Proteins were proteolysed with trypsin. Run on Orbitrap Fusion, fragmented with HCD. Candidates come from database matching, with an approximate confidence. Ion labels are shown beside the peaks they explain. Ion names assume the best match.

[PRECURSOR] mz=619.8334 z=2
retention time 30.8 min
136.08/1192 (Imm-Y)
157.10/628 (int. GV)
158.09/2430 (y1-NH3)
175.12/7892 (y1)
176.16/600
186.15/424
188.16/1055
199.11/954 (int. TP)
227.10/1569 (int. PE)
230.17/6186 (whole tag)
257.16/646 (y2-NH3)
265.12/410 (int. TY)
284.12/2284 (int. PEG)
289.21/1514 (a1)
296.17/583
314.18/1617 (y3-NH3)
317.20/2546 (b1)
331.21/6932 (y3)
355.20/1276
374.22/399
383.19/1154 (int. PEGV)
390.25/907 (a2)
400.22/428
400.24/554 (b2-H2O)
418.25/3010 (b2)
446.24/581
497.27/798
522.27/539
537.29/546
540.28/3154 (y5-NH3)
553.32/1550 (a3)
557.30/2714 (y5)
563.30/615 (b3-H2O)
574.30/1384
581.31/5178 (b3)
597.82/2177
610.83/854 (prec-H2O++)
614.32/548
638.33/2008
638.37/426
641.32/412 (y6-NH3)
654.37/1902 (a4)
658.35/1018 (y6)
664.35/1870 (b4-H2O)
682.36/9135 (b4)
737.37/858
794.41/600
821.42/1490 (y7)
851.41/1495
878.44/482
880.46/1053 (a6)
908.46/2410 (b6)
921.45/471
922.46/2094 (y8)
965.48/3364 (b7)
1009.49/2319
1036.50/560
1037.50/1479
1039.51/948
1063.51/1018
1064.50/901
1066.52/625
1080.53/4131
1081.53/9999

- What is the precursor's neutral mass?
  The expression (m/z − 1.00728) × 2 evaluates to 1237.652 Da.

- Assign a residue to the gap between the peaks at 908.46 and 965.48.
  The distance between the peaks is 57.02, which fits the residue mass of glycine (G), 57.02.

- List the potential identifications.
  [TMT6plex]-STYTPEGVR (confidence 0.99)

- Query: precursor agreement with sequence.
  theoretical_mz=619.8326; error=+1.4 ppm.